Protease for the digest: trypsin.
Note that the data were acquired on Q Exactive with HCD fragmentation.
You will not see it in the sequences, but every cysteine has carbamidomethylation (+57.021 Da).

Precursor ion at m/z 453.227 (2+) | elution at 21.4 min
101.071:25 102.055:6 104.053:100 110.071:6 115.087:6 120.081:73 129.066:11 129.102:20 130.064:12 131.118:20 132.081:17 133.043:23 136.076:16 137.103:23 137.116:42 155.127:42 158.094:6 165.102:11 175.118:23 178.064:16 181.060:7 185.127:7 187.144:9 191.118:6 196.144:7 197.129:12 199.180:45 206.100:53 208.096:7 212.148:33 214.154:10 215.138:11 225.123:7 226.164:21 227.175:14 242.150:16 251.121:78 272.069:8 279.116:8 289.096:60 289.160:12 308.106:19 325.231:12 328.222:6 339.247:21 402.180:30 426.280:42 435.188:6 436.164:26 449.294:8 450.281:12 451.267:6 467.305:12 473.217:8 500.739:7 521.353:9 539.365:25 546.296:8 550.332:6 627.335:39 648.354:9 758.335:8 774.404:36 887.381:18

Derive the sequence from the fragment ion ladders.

From precursor m/z 453.227 and charge 2+, the neutral mass comes to 904.439 Da.

Reading the y ions from the C-terminus, with water plus a proton (19.018) as the start:
y1 155.127: +136.109 = K(+8.01)
y2 226.164: +71.037 = A
y3 339.247: +113.083 = L/I
y4 467.305: +128.058 = Q
y5 627.335: +160.030 = C(+57.02)
y6 774.404: +147.069 = F
Subtracting the last y ion from MH+: 131.04 = M

MFCQLAK[Label:13C(6)15N(2)] matches; calculated mass 904.439 Da. Caveat: nothing in these steps tells L from I.

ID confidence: 0.99
Fragment annotation:
101.071: Imm-Q
104.053: Imm-M
120.081: Imm-F
133.043: Imm-C(cam)
137.116: y1-H2O
155.127: y1
226.164: y2
251.121: a2
279.116: b2
339.247: y3
402.180: internal-CQL
436.164: internal-FCQ
449.294: y4-H2O
450.281: y4-NH3
467.305: y4
473.217: internal-CQLA
627.335: y5
774.404: y6